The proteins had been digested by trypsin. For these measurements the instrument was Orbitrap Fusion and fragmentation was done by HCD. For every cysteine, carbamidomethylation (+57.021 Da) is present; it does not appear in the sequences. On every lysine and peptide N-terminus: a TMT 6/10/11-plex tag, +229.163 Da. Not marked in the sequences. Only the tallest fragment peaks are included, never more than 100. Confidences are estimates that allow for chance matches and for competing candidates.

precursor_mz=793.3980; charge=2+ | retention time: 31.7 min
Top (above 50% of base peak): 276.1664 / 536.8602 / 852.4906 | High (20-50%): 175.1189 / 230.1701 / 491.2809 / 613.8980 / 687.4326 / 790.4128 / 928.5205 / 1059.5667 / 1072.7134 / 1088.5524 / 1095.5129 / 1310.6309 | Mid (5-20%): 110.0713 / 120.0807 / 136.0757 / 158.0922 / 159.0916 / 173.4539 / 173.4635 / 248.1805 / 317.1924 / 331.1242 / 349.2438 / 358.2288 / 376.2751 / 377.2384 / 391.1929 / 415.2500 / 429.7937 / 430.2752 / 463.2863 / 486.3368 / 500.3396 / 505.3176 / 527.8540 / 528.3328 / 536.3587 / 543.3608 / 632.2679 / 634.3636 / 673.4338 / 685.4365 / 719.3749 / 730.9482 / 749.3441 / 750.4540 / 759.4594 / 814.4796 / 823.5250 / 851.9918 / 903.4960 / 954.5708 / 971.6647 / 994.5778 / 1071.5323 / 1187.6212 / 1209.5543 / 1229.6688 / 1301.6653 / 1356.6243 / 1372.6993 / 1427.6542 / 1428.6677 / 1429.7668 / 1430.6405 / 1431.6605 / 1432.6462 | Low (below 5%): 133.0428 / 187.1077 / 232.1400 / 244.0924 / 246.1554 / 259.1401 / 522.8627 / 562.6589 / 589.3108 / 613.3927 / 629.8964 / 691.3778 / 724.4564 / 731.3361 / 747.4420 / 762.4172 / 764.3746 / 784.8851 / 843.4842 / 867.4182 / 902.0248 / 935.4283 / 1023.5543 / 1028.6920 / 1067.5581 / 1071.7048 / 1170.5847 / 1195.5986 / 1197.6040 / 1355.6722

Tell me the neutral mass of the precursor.
The neutral mass is 1584.781 Da, from (m/z − 1.00728) × 2.

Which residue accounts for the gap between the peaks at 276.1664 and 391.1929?
Taking the difference yields 115.0265, in agreement with asparagine (N) with deamidation, residue mass 115.0269.

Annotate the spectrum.
175.1189: y1 | 276.1664: y2 | 391.1929: y3 | 867.4182: y7 | 1095.5129: y9 | 1209.5543: y10 | 377.2384: b1 | 491.2809: b2 | 719.3749: b4 | 790.4128: b5 | 903.4960: b6 | 1195.5986: b8 | 1310.6309: b9 | 158.0922: y1-NH3 | 259.1401: y2-NH3 | 349.2438: a1 | 463.2863: a2 | 691.3778: a4 | 762.4172: a5 | 784.8851: precursor-NH3²⁺ | 120.0807: immonium F | 136.0757: immonium Y | 230.1701: intact tag

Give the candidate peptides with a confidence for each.
FNPMAIYEN[+0.9840]TR (99%)

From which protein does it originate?
Lysozyme-like protein 4 (LYZL4, Q96KX0), residues 57 to 67.

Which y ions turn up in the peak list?
y1, y2, y3, y7, y9 and y10.